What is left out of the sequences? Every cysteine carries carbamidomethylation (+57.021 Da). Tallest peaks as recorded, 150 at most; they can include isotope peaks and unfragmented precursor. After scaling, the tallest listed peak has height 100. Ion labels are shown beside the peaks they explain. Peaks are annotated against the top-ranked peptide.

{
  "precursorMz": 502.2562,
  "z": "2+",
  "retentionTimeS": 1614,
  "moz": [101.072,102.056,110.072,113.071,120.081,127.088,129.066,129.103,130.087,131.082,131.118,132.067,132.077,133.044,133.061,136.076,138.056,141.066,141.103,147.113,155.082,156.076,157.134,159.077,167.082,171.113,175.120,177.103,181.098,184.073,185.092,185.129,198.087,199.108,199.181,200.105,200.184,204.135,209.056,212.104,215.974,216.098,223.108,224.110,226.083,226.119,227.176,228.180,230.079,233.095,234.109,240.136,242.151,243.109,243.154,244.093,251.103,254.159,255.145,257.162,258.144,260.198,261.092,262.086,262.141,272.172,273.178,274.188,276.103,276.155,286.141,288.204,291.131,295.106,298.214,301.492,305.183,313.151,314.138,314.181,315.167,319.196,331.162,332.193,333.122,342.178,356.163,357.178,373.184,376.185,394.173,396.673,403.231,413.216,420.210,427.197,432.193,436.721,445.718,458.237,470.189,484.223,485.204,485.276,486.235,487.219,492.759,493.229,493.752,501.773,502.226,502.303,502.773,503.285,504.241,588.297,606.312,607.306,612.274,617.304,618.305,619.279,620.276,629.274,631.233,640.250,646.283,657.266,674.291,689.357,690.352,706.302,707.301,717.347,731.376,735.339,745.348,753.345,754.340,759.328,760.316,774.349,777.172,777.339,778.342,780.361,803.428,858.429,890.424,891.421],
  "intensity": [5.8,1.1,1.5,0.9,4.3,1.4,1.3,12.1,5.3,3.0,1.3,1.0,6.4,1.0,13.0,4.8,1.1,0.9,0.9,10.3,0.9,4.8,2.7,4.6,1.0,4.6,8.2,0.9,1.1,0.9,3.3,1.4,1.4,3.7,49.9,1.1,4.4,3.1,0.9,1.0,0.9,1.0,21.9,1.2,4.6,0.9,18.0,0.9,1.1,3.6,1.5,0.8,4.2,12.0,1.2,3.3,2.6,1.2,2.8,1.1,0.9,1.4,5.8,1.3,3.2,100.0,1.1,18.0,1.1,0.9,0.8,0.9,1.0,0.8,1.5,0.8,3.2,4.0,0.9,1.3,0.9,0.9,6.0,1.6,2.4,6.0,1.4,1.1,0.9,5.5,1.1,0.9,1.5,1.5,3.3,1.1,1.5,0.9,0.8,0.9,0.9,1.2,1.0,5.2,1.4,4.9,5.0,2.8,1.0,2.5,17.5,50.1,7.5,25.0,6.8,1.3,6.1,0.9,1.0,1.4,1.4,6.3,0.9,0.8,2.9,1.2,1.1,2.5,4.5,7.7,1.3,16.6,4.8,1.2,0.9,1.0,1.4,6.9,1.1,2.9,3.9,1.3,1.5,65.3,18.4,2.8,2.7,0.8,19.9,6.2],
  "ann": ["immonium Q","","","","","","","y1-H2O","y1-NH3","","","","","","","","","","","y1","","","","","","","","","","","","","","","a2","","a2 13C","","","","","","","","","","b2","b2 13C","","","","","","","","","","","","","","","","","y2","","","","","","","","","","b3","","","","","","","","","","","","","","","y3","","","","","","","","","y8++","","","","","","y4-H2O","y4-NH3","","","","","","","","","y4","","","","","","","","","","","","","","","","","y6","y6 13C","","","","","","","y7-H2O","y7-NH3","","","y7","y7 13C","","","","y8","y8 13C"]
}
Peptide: ILASDQNDK
How sure: confident
Lower-ranked matches: none in contention
PTMs: none; Monoisotopic mass: 1002.4982 Da; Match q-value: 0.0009; Protein match: Lamin-B2 (LMNB2, P14732); Observed mass: 1002.498 Da

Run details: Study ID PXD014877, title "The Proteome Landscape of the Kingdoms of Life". Sample conditions: organism: Gallus gallus; fraction: high-pH fraction 7. Digestion of the proteins employed trypsin. How were the spectra acquired? On Q Exactive, using HCD.